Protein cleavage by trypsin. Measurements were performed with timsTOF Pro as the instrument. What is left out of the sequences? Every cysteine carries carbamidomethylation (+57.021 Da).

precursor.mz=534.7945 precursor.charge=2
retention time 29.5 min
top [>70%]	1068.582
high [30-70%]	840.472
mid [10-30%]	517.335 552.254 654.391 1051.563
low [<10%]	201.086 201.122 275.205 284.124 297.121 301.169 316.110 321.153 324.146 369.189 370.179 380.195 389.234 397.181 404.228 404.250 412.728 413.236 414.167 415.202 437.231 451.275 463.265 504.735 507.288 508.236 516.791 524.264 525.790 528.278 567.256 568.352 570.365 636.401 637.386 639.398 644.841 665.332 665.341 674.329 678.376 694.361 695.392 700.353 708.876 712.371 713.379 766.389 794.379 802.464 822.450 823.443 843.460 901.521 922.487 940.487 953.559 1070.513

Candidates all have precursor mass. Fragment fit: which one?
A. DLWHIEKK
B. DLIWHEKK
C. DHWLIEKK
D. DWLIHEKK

Answer: A
Matched b and y ions stand at 11 for A, 8 for B, 8 for C and 9 for D.

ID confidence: secure
Interpreted peaks: p at 1068.58; y6 at 840.47; y5 at 654.39; y4 at 517.34; b4 at 552.25; b6 at 794.38; y7 at 953.56; p-H2O^2 at 525.79; b5 at 665.34; y3 at 404.25; a4 at 524.26; y6-H2O at 822.45; int HIE at 380.20; int LWH at 437.23; a2 at 201.12; y2 at 275.21; y6-NH3 at 823.44; a6 at 766.39; b7 at 922.49; b3 at 415.20; b3-H2O at 397.18